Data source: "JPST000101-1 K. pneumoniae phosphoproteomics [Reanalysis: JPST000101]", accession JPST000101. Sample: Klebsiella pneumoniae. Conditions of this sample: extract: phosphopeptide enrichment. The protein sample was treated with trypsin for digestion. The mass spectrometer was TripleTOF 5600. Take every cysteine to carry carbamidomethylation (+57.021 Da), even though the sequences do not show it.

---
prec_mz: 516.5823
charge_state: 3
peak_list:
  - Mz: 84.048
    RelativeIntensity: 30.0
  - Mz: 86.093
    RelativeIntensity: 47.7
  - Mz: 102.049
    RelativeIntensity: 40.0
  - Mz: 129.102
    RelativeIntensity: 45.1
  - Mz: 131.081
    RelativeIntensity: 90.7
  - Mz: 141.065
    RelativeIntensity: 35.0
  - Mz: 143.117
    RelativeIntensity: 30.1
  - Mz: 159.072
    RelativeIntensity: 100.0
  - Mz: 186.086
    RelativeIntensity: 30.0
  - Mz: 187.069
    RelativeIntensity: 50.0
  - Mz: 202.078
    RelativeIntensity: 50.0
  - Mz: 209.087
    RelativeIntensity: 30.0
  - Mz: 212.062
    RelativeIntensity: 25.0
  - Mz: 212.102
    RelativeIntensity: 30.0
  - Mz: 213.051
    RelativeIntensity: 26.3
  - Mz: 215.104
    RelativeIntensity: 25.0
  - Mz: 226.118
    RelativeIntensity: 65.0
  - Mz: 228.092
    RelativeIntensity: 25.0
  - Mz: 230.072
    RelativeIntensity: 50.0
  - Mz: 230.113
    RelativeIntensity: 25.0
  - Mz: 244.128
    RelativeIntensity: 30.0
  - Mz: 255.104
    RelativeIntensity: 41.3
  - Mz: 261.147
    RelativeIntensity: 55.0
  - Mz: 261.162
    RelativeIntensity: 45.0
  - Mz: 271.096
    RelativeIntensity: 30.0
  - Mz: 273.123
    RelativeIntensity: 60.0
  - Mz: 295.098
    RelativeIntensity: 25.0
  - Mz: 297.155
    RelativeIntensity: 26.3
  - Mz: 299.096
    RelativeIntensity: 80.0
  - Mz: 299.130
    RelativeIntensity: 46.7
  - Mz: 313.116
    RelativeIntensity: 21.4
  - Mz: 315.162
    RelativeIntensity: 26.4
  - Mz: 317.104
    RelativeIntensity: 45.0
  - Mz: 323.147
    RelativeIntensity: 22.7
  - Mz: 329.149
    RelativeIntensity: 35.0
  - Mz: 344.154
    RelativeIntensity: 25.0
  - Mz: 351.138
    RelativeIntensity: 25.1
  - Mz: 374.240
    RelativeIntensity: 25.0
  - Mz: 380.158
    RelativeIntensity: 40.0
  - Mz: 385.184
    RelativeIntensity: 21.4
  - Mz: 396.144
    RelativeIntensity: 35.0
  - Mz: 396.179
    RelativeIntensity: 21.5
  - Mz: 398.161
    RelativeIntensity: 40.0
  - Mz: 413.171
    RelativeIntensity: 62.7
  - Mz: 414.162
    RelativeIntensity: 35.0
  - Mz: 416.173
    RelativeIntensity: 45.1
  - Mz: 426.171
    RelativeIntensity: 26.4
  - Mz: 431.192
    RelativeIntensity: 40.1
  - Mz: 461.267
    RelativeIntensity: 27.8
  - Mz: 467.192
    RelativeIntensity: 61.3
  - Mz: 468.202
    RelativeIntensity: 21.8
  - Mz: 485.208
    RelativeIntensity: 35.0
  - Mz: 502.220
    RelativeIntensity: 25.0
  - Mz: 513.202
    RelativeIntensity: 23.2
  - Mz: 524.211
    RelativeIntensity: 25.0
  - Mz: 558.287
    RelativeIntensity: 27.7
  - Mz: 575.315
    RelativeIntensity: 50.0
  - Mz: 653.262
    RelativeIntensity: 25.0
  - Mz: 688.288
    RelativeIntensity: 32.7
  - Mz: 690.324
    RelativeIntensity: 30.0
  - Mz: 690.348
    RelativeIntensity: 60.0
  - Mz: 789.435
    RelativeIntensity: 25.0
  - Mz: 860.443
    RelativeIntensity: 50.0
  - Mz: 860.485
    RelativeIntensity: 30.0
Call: SAASNAGEAVDNSINK, 99%
Backbone bonds with an ion: 9 of 15
Peak labels:
| m/z | ion |
|---|---|
| 131.08 | y2++ |
| 374.24 | y3 |
| 461.27 | y4 |
| 575.32 | y5 |
| 690.35 | y6 |
| 860.44 | y8 |
| 230.11 | b3 |
| 431.19 | b5 |
| 502.22 | b6 |
| 688.29 | b8 |
| 129.10 | y1-H2O |
| 244.13 | y2-NH3 |
| 558.29 | y5-NH3 |
| 141.07 | b2-H2O |
| 212.10 | b3-H2O |
| 299.13 | b4-H2O |
| 413.17 | b5-H2O |
| 414.16 | b5-NH3 |
| 485.21 | b6-NH3 |
| 344.15 | int AASN |